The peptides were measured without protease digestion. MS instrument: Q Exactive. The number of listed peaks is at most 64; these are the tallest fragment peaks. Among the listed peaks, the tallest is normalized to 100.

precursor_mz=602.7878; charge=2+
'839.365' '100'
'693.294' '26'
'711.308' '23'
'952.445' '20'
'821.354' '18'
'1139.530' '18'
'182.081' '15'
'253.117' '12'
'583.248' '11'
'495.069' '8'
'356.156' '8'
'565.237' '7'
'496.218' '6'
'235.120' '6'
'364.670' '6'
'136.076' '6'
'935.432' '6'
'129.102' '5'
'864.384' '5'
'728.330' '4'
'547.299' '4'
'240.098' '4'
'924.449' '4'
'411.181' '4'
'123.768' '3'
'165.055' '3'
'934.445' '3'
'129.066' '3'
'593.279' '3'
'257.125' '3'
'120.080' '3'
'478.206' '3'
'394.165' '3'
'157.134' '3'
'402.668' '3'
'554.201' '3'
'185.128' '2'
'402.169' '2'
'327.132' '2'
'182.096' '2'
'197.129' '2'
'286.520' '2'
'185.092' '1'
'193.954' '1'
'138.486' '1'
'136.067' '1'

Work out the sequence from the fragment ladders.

Given a precursor m/z of 602.7878 and a charge of 2+, the neutral mass equals 1203.561 Da.

b ions in order from the N-terminus, measured from a proton (1.007):
b2 235.120: +234.113 = possibly A + Y, or F + S, or H + P (order not shown)
b ion 496.218: +261.098 = possibly F + N, or M(+15.99) + N (order not shown)
b ion 583.248: +87.030 = S
b ion 711.308: +128.060 = Q
b ion 839.365: +128.057 = Q
b ion 952.445: +113.080 = L/I
Difference between MH+ less water and the last b ion: 234.11 = possibly A + Y, or F + S, or H + P (order not shown)

What the steps support is <gap 234.113><gap 261.098>SQQL<gap 234.11>; they leave the rest open. L = Leu or Ile.

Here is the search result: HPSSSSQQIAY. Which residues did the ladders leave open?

HP weighs 234.112, for the gap of 234.113.
SSS weighs 261.096, for the gap of 261.098.
AY weighs 234.100, for the gap of 234.11.
Total: 1203.552 Da calculated, 1203.561 Da from the precursor.

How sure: 99%
Interpreted peaks: {"b_8": 839.365, "b_7-H2O": 693.294, "b_7": 711.308, "b_9": 952.445, "b_8-H2O": 821.354, "y_1": 182.081, "y_2": 253.117, "b_6": 583.248, "b_7^2+": 356.156, "b_6-H2O": 565.237, "b_5": 496.218, "b_2": 235.120, "imm Y": 136.076, "b_9-NH3": 935.432, "a_9": 924.449, "b_8-H2O^2+": 411.181, "b_9-H2O": 934.445, "QQ internal": 257.125, "b_5-H2O": 478.206, "IA-CO internal": 157.134, "IA internal": 185.128, "PS internal": 185.092}